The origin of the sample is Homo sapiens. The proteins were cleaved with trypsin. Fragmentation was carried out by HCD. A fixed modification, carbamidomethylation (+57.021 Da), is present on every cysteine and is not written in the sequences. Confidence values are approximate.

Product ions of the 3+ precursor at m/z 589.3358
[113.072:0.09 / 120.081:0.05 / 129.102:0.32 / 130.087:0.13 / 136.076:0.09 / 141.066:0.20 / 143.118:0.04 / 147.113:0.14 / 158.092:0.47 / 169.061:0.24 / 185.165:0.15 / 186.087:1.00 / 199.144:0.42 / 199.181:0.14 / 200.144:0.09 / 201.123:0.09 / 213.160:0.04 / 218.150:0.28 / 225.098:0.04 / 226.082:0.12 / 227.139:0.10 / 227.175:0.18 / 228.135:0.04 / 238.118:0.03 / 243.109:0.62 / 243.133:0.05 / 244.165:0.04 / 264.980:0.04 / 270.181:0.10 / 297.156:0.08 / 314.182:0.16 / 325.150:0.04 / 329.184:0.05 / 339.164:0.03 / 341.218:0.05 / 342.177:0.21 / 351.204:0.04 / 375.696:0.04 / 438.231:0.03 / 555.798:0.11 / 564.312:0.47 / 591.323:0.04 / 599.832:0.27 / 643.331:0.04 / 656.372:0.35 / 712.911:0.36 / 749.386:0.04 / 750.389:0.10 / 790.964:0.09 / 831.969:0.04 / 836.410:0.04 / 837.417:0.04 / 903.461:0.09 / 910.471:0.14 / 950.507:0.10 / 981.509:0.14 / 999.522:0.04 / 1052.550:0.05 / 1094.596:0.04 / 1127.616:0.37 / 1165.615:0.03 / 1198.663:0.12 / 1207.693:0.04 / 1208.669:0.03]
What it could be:
1. NAGVILAPLQRNTAEAK	almost certain, 99%
Formula: C76H132N24O24
Calculated mass: 1764.9846 Da
Share of listed intensity explained: 74%
Bond coverage: 8 of 16
Protein match: Nicotinamide/nicotinic acid mononucleotide adenylyltransferase 1 (NMNAT1, Q9HAN9)
Location: 262-278
Protein's organism: Homo sapiens
Neutral mass: 1764.986 Da
Order taken from the database: N1-A2, P8-E15
Peaks accounted for:
[113.072:0.09 unassigned / 120.081:0.05 unassigned / 129.102:0.32 y1-H2O / 130.087:0.13 y1-NH3 / 136.076:0.09 unassigned / 141.066:0.20 unassigned / 143.118:0.04 unassigned / 147.113:0.14 y1 / 158.092:0.47 a2 / 169.061:0.24 b2-NH3 / 185.165:0.15 internal VI-CO / 186.087:1.00 b2 / 199.144:0.42 unassigned / 199.181:0.14 internal IL-CO / 200.144:0.09 unassigned / 201.123:0.09 y2-NH3 / 213.160:0.04 internal VI / 218.150:0.28 y2 / 225.098:0.04 b3-H2O / 226.082:0.12 b3-NH3 / 227.139:0.10 unassigned / 227.175:0.18 internal IL / 228.135:0.04 internal AGV / 238.118:0.03 unassigned / 243.109:0.62 b3 / 243.133:0.05 unassigned / 244.165:0.04 unassigned / 264.980:0.04 unassigned / 270.181:0.10 internal GVI / 297.156:0.08 unassigned / 314.182:0.16 a4 / 325.150:0.04 b4-NH3 / 329.184:0.05 y3-H2O / 339.164:0.03 unassigned / 341.218:0.05 internal AGVI / 342.177:0.21 b4 / 351.204:0.04 unassigned / 375.696:0.04 unassigned / 438.231:0.03 b5-NH3 / 555.798:0.11 y10-NH3^2 / 564.312:0.47 y10^2 / 591.323:0.04 y11-NH3^2 / 599.832:0.27 y11^2 / 643.331:0.04 unassigned / 656.372:0.35 y12^2 / 712.911:0.36 y13^2 / 749.386:0.04 unassigned / 750.389:0.10 unassigned / 790.964:0.09 y15^2 / 831.969:0.04 unassigned / 836.410:0.04 unassigned / 837.417:0.04 unassigned / 903.461:0.09 unassigned / 910.471:0.14 unassigned / 950.507:0.10 unassigned / 981.509:0.14 unassigned / 999.522:0.04 unassigned / 1052.550:0.05 unassigned / 1094.596:0.04 unassigned / 1127.616:0.37 y10 / 1165.615:0.03 unassigned / 1198.663:0.12 y11 / 1207.693:0.04 unassigned / 1208.669:0.03 unassigned]